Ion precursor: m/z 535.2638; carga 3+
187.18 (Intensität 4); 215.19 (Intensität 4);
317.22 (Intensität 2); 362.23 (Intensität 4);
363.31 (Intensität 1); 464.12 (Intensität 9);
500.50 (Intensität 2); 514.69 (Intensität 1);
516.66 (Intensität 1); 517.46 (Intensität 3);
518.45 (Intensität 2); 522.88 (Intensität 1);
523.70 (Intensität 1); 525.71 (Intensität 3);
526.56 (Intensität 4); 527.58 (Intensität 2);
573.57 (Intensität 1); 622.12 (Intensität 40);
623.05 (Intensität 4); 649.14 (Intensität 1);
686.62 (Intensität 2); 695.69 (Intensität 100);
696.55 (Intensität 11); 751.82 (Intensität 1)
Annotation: 622.12 = y12++, 695.69 = y13++, 464.12 = y13+++, 215.19 = b2
Candidate sequences:
#1 TLFPGDHLFADEGGK - very likely, 90%
Elemental formula: C73H106N18O23
Calculated monoisotopic mass: 1602.7678 Da
Bond coverage: 2 of 14
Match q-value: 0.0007
From protein: Metallo-beta-lactamase domain-containing protein (SELMODRAFT_140607, D8QRZ4)
Position in protein: 261-275
Taxon: Selaginella moellendorffii
Observed mass: 1602.770 Da

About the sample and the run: The analysed material came from Selaginella moellendorffii. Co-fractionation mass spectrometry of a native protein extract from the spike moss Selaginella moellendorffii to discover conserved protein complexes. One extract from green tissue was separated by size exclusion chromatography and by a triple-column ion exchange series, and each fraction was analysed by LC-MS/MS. Sample details: run type: fraction series; material: green tissue; extract: native protein extract, size exclusion chromatography; fraction: SEC fraction 26. Cleavage enzyme: trypsin. Run on Orbitrap Fusion Lumos. Fragment masses are of low resolution, good to about 0.5 m/z.